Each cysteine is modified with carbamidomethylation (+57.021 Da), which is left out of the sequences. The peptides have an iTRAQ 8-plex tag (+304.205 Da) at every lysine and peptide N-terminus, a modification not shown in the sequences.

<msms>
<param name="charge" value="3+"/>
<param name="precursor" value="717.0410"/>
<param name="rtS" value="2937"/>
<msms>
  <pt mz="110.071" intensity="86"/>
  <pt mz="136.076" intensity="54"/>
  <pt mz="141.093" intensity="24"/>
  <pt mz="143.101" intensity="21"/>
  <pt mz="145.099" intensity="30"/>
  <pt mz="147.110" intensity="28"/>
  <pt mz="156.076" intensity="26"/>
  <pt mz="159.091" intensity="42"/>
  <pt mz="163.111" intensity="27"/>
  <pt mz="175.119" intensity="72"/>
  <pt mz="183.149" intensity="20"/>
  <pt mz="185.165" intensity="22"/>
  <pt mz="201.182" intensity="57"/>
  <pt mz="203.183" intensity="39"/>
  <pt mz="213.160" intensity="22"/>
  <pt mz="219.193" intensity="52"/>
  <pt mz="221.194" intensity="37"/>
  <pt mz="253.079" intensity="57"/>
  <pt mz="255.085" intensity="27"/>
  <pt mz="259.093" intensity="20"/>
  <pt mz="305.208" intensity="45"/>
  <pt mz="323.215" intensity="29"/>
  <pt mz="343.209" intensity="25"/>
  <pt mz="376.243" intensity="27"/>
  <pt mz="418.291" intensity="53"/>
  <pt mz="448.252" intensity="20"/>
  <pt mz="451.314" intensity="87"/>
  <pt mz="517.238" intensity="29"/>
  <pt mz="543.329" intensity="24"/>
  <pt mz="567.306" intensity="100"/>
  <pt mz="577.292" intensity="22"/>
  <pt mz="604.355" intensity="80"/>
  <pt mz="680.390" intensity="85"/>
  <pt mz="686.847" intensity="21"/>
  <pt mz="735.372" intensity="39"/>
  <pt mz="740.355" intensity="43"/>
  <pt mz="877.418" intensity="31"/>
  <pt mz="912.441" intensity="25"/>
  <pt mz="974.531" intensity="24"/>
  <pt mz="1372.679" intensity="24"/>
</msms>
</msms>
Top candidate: no reliable match
Observed mass: 2148.101 Da

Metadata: Sample origin: Penaeus vannamei. Digested with trypsin. The instrument was Q Exactive HF.